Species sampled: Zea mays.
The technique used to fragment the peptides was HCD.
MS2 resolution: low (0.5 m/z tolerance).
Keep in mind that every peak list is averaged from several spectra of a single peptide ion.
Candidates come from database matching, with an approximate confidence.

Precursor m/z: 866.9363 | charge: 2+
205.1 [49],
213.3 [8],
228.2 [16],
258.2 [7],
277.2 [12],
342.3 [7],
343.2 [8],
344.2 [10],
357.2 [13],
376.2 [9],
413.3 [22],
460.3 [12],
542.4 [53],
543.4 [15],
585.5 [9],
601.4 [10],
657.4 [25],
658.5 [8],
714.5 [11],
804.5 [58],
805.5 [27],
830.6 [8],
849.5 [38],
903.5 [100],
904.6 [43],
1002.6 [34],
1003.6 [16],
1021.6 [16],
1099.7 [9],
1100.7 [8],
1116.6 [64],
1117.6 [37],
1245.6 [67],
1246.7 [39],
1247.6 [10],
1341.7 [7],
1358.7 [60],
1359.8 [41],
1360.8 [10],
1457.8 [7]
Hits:
1. FGAVLENVVFDEHTR (confident, 99%)
PTMs: none
Formula: C78H117N21O24
Theoretical neutral mass: 1731.8580 Da
Explained intensity: 82%
Residues whose order the peaks leave open: F1-G2, A3-V4, H13-R15
Peak assignments:
b2	205.1
b4-H2O	357.2
y3	413.3
a5	460.3
y4	542.4
y4 isotope	543.4
y5	657.4
y5 isotope	658.5
b7-NH3	714.5
y6	804.5
y6 isotope	805.5
b8	830.6
y7	903.5
y7 isotope	904.6
y8	1002.6
y8 isotope	1003.6
y9-NH3	1099.7
y9	1116.6
y9 isotope	1117.6
y10	1245.6
y10 isotope	1246.7
y11-NH3	1341.7
y11	1358.7
y11 isotope	1359.8